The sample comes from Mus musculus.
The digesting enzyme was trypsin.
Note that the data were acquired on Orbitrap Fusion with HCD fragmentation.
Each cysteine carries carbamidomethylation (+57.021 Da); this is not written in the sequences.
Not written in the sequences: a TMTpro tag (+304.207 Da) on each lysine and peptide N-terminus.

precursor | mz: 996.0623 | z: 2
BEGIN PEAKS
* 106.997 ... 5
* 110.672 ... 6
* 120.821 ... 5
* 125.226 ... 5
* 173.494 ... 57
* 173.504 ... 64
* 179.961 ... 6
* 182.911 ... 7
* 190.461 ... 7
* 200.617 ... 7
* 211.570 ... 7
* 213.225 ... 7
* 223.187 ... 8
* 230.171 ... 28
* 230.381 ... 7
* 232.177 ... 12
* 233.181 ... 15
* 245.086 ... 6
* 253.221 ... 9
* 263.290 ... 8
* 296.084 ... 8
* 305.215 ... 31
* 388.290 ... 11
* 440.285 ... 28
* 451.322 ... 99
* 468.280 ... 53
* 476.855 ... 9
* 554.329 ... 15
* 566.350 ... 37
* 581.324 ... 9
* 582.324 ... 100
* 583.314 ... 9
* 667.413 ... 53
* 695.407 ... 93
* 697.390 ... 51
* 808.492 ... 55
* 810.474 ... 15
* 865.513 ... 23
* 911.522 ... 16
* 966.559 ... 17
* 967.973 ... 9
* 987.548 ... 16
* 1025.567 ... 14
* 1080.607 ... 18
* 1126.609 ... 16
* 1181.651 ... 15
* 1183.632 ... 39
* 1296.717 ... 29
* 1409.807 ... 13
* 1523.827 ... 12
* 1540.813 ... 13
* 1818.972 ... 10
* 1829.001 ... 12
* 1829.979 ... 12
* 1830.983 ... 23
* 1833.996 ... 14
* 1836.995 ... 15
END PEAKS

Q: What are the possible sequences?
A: YNILGTNTIMDK
Probability correct: 0.99

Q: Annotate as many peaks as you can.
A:
cleaved tag 305.215
a1 440.285
y1 451.322
b1 468.280
a2 554.329
y2 566.350
b2 582.324
y8-H2O²⁺ 583.314
a3 667.413
b3 695.407
y3 697.390
b4 808.492
y4 810.474
b5 865.513
y5 911.522
b6 966.559
precursor-NH3²⁺ 987.548
y6 1025.567
b7 1080.607
y7 1126.609
b8 1181.651
y8 1183.632
y9 1296.717
y10 1409.807
b11 1540.813

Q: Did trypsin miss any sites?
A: None.

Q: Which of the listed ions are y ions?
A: y1, y2, y3, y4, y5, y6, y7, y8, y9 and y10.

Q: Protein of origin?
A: Heterogeneous nuclear ribonucleoprotein U (Hnrnpu, Q8VEK3), residues 501 to 512.